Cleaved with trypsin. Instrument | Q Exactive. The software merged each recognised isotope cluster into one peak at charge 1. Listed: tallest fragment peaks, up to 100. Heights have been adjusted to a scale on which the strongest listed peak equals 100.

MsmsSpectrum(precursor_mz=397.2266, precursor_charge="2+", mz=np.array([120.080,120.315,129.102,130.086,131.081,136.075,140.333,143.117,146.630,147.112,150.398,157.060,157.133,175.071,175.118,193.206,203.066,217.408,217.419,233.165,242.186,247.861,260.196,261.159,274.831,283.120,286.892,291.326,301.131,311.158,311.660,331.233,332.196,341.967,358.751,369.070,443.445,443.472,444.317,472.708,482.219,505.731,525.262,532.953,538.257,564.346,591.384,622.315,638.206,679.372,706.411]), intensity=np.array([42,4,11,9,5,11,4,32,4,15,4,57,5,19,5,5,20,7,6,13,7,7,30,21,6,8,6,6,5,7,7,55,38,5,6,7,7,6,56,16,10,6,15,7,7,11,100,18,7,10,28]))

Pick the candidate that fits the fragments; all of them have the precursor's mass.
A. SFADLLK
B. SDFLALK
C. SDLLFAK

B: SDFLALK. Ion matches (b and y): 3 for A, 7 for B and 4 for C.

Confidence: 99%
What each peak is: immonium F 120.08; y1-H2O+ 129.10; y1-NH3+ 130.09; y1+ 147.11; a2+ 175.07; b2+ 203.07; FL-CO internal 233.17; y2-H2O+ 242.19; y2+ 260.20; FL internal 261.16; y3+ 331.23; FLA internal 332.20; y4+ 444.32; y5+ 591.38; y6+ 706.41